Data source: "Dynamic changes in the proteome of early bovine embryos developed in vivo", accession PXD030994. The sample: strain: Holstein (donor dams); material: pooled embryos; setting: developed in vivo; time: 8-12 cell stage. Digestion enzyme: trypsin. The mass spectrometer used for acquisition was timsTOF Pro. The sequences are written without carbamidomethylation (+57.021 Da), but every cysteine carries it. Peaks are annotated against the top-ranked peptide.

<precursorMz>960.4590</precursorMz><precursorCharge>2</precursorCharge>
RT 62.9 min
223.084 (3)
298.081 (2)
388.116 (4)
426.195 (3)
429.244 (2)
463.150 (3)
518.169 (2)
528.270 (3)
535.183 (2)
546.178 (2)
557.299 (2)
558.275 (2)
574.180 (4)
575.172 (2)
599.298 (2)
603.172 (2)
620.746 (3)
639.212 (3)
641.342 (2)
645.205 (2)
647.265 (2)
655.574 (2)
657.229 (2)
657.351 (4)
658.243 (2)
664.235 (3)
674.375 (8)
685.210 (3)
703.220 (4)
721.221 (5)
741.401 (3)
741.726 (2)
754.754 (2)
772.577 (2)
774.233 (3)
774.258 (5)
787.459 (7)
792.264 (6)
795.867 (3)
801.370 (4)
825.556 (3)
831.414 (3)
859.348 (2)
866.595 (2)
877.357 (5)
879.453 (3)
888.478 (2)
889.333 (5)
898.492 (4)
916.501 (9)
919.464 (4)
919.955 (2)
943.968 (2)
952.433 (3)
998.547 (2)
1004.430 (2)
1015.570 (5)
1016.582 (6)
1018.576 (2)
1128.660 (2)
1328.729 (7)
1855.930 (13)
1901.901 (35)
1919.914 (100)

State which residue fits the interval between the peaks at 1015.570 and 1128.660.
The residue mass of leucine or isoleucine (L/I) is 113.084, which matches the gap of 113.090.

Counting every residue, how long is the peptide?
A total of 17 residues.

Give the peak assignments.
674.375 [y6], 787.459 [y7], 916.501 [y8], 1015.570 [y9], 1128.660 [y10], 1328.729 [y12], 831.414 [y15^2], 463.150 [b4], 721.221 [b6], 792.264 [b7], 1004.430 [b9], 429.244 [y4-17], 557.299 [y5-18], 558.275 [y5-17], 657.351 [y6-17], 898.492 [y8-18], 998.547 [y9-17], 388.116 [b3-18], 574.180 [b5-18], 657.229 [b6-64], 703.220 [b6-18], 774.258 [b7-18], 1919.914 [precursor]

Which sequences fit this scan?
EEM[Oxidation]GEEAIVELVENGKK
Confidence: 99%